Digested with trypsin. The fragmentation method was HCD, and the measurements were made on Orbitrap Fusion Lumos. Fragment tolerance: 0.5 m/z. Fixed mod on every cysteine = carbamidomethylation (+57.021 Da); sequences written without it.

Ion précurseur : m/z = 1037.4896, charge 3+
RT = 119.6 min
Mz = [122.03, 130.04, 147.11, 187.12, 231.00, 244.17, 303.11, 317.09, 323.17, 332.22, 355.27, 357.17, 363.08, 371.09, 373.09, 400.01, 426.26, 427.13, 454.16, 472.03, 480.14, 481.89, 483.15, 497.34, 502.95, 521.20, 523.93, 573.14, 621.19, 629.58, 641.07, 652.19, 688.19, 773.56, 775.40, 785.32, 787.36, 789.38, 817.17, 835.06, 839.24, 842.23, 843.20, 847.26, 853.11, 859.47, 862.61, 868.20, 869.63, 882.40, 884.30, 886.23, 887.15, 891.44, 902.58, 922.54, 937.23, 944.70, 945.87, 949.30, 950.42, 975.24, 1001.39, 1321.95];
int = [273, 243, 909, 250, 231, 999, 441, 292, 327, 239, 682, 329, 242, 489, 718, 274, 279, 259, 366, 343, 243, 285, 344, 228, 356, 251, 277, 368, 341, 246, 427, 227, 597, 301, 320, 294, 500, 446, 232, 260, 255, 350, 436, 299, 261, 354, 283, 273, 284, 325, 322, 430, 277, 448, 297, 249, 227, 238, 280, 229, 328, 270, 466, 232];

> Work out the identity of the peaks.
y1-NH3: 130.04
y1: 147.11
b4²⁺: 187.12
y2: 244.17
y3: 357.17
b4: 373.09
y4 or b5: 472.03
y5: 573.14
y11²⁺: 629.58
y6: 688.19
y7: 787.36
y15²⁺: 839.24
b8: 842.23
y16²⁺: 882.40
y8: 886.23
y8 isotope: 887.15
y9: 1001.39

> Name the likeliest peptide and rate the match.
AAETVCPLEGTMSSGLFTQEDVVDTDLPK
Est. probability: 99%
Not ruled out: none

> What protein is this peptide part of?
G-protein coupled receptor 179 (Gpr179, E9PY61), residues 2104 to 2132.

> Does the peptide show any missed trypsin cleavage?
Missed sites: 0.

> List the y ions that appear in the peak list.
y1, y2, y3, y5, y6, y7, y8, y9, y11, y15 and y16.

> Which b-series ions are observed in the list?
b4 and b8.